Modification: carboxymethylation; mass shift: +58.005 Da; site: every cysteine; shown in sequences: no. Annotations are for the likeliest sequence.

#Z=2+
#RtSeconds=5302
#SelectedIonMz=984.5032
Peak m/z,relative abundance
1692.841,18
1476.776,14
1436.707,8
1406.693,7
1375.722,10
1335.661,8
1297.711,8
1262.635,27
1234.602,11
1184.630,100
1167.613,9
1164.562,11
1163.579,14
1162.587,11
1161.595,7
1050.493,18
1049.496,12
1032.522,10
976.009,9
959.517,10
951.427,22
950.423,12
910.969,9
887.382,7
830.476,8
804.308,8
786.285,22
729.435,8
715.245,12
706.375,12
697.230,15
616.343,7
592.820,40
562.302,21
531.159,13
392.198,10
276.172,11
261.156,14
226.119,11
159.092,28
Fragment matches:
261.16	y2
392.20	y3
562.30	y5
1032.52	y9
1161.60	y10
1262.64	y11
1375.72	y12
1476.78	y13
1692.84	y15
910.97	y16^2
276.17	b2
706.38	b6
1406.69	b12
976.01	p-NH3^2
Best match: FKSETITEEELVGLMNK
Conf.: 0.99
Modified residues: none | Monoisotopic mass: 1966.9921 Da | Precursor mass error: -0.2 ppm | Bond coverage: 10 of 16

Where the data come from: Sample: Sus scrofa. The sample: material: vocal fold; treatment: decellularized. Protease used: trypsin. Acquisition instrument: Orbitrap Fusion.